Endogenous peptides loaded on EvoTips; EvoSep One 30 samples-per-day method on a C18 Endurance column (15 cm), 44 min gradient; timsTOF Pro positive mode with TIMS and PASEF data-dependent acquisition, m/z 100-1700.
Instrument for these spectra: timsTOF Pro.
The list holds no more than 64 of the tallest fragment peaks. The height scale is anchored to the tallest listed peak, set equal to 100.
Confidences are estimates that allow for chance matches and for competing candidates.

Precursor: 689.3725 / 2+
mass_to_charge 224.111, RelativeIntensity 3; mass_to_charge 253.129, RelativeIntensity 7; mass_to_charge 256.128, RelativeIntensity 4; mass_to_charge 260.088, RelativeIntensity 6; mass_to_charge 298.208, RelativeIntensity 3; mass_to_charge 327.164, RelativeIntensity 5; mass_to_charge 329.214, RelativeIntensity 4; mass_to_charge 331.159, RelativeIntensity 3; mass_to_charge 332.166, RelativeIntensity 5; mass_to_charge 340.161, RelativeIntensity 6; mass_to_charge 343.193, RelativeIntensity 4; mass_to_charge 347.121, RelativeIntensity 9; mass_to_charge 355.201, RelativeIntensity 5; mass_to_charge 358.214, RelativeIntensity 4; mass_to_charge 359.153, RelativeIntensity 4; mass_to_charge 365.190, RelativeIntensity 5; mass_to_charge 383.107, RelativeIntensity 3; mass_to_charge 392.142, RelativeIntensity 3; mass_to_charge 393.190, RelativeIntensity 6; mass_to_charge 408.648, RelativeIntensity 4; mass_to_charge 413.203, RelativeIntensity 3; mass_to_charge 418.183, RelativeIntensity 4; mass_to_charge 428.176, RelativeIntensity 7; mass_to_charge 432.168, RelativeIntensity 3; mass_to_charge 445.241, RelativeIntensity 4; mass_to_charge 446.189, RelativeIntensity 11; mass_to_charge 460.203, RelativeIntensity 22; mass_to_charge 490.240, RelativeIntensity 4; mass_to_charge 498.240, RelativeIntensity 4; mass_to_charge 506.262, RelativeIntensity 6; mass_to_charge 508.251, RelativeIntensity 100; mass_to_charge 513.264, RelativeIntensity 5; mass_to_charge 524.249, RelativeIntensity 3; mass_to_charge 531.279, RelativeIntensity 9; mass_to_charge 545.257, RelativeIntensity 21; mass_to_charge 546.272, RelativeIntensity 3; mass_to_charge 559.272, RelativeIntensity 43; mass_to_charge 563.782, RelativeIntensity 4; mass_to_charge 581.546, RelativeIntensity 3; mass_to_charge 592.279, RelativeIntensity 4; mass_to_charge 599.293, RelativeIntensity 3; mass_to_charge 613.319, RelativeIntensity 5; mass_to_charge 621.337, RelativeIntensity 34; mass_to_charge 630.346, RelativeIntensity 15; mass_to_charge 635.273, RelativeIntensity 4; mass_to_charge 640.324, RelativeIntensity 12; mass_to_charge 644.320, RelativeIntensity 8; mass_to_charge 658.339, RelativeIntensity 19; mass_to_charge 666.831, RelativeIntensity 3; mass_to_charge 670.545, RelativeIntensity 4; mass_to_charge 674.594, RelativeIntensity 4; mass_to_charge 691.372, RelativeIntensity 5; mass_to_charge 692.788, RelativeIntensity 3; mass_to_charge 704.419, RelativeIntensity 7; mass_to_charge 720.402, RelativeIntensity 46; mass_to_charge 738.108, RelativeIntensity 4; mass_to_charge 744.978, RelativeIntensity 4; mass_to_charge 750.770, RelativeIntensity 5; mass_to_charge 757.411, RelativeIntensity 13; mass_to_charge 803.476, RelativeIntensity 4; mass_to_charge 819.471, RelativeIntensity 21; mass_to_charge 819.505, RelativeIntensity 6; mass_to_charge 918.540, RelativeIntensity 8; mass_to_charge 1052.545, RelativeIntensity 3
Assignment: LSSGDVVVIPASHP 99%
Molecular formula: C61H100N16O20 | Calculated mass: 1376.7300 Da | Precursor error: +0.3 ppm | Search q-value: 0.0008 | Measured neutral mass: 1376.730 Da | Order taken from the database: L1-D5, P10-A11, H13-P14
Peak labels: y2 (253.129), internal PAS (256.128), internal SGD (260.088), b4-H2O (327.164), y3 (340.161), internal SSGD (347.121), internal SGDV (359.153), y4-H2O (393.190), b5 (460.203), y5-H2O (490.240), y5 (508.251), a6 (531.279), b6 (559.272), y6 (621.337), a7 (630.346), b7-H2O (640.324), b7 (658.339), y7 (720.402), b8 (757.411), y8 (819.471), y9 (918.540)